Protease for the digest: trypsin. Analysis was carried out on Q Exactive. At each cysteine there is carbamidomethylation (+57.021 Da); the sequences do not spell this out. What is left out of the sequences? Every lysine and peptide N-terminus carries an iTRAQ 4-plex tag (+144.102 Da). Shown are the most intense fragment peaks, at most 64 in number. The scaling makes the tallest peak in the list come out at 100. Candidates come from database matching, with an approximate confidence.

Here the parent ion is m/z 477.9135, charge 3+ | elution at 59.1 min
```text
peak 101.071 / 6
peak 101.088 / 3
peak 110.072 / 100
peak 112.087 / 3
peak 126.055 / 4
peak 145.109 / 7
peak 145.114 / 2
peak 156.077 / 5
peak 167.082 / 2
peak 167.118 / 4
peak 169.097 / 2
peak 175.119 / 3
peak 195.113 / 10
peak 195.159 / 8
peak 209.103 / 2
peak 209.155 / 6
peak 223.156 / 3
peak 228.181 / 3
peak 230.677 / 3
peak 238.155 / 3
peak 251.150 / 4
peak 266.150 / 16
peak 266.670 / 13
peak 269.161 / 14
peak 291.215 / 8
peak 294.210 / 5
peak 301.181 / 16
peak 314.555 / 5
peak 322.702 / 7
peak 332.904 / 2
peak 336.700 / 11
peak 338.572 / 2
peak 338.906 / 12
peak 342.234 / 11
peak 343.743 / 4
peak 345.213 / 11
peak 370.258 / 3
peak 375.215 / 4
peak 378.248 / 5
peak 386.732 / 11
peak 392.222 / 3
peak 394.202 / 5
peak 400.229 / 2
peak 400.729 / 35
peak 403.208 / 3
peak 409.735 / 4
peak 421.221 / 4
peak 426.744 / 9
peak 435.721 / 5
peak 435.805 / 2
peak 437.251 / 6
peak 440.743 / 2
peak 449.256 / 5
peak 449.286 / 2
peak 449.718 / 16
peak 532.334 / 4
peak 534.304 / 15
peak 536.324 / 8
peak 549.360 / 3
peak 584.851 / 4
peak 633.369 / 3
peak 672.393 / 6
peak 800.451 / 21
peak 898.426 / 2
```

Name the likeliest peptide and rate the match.
KDS(+79.97)AQPPAHL (prob. 99%)

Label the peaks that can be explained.
* 101.071 = immonium Q
* 110.072 = immonium H
* 145.109 = tag ion
* 167.118 = int. PP-CO
* 169.097 = int. PA
* 195.113 = int. PP
* 209.103 = int. AH
* 209.155 = b1 2+
* 251.150 = y2-H2O
* 266.150 = int. PPA
* 266.670 = b2 2+
* 269.161 = y2
* 301.181 = b3-H3PO4 2+
* 336.700 = b4-H3PO4 2+
* 400.729 = b5-H3PO4 2+
* 403.208 = int. PPAH
* 437.251 = y4
* 449.256 = b6-H3PO4 2+
* 449.718 = b5 2+
* 532.334 = b2
* 534.304 = y5
* 672.393 = b4-H3PO4
* 800.451 = b5-H3PO4
* 898.426 = b5

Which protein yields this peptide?
Copper chaperone for superoxide dismutase (Ccs, Q9WU84), residues 265 to 274.